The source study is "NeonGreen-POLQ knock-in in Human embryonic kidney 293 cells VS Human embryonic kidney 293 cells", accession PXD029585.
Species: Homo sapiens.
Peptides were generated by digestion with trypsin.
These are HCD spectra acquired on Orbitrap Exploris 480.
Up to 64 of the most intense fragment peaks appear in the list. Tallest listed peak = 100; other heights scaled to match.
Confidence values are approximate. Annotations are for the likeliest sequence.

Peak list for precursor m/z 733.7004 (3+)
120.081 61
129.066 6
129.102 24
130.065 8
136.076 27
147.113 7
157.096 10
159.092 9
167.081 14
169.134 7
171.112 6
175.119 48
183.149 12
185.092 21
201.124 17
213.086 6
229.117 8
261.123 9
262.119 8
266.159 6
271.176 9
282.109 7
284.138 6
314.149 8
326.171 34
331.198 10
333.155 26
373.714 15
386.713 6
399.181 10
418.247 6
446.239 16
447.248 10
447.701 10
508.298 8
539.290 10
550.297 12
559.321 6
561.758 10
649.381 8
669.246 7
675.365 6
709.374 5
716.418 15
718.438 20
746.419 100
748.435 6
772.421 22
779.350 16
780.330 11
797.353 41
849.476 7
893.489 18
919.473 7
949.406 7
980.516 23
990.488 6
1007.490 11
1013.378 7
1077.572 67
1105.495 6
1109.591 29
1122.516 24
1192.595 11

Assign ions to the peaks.
175.12 [y1 +R], 550.30 [y4 +EFV], 746.42 [y6 +PV], 373.71 [y6^2], 893.49 [y7 +F], 447.25 [y7^2], 980.52 [y8 +S], 1077.57 [y9 +P], 539.29 [y9^2], 1192.60 [y10 +D], 266.16 [b2 +KH], 797.35 [b7], 399.18 [b7^2], 447.70 [b8^2 +P], 1007.49 [b9 +L], 1122.52 [b10 +D], 561.76 [b10^2], 333.16 [b6-NH3^2], 779.35 [b7-H2O], 780.33 [b7-NH3], 1105.50 [b10-NH3], 157.10 [int(PS-CO)], 167.08 [int(PS-H2O)], 185.09 [int(PS)], 201.12 [int(LD-CO)], 213.09 [int(DP)], 229.12 [int(LD)], 326.17 [int(DPL)], 120.08 [imm(F)]

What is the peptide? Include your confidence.
* KHNTNSDPLDPSFPVEFVR | 99%

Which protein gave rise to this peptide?
Protein O-mannosyl-transferase 2 (POMT2, Q9UKY4), residues 389 to 407.

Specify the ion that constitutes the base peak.
The identity of the m/z 746.419 peak is y6: the last 6 residues (PVEFVR), charge 1+.